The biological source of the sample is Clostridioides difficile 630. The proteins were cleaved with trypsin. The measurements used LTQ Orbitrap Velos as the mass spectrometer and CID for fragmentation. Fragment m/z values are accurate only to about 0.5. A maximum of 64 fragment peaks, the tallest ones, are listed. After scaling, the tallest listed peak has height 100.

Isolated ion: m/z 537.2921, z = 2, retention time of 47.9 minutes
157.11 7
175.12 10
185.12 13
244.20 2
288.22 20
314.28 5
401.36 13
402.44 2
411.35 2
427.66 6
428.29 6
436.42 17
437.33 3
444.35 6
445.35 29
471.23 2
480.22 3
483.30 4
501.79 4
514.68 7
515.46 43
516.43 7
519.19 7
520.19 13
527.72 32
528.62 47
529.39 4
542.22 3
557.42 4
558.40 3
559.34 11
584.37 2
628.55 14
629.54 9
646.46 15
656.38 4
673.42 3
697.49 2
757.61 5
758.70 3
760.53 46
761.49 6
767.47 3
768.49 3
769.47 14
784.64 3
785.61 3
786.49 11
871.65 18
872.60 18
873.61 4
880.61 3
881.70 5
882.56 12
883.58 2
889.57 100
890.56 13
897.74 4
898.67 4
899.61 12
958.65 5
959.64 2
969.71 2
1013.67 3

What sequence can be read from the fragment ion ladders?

Given a precursor m/z of 537.2921 and a charge of 2+, the neutral mass equals 1072.570 Da.

Series: y; read from: C-terminus; start: water plus a proton (19.018):
y1 175.12: +156.10 = R
y2 288.22: +113.10 = L/I
y3 401.36: +113.14 = L/I
y4 515.46: +114.10 = N
y5 646.46: +131.00 = M
y6 760.53: +114.07 = N
y7 889.57: +129.04 = E
Remaining mass between the last y ion and MH+: 184.01 = a gap consistent with A + L/I, or P + S

Start at 1.007 (a proton) and follow the b series from the N-terminus:
b2 185.12: +184.11 = a gap consistent with A + L/I, or P + S
b3 314.28: +129.16 = E
b4 428.29: +114.01 = N
b5 559.34: +131.05 = M
b6 673.42: +114.08 = N
b7 786.49: +113.07 = L/I
b8 899.61: +113.12 = L/I
The last b ion falls 155.96 short of MH+ minus water, which corresponds to R

From these steps alone: [184.11 Da]ENMNLLR. Mass does not tell L from I, so L stands for either.

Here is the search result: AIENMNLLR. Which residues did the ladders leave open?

184.11: AI, 184.121 by calculation
Whole peptide: calculated 1072.570 Da, measured 1072.570.

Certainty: 99%
Peak labels: 175.12 is y1, 185.12 is b2, 288.22 is y2, 314.28 is b3, 401.36 is y3, 402.44 is y3+i, 411.35 is b4-17, 428.29 is b4, 436.42 is y7-18^2, 445.35 is y7^2, 515.46 is y4, 516.43 is y4+i, 528.62 is precursor-18^2, 542.22 is b5-17, 559.34 is b5, 646.46 is y5, 656.38 is b6-17, 673.42 is b6, 760.53 is y6, 761.49 is y6+i, 768.49 is b7-18, 769.47 is b7-17, 786.49 is b7, 882.56 is b8-17, 883.58 is b8-17+i, 889.57 is y7, 890.56 is y7+i, 899.61 is b8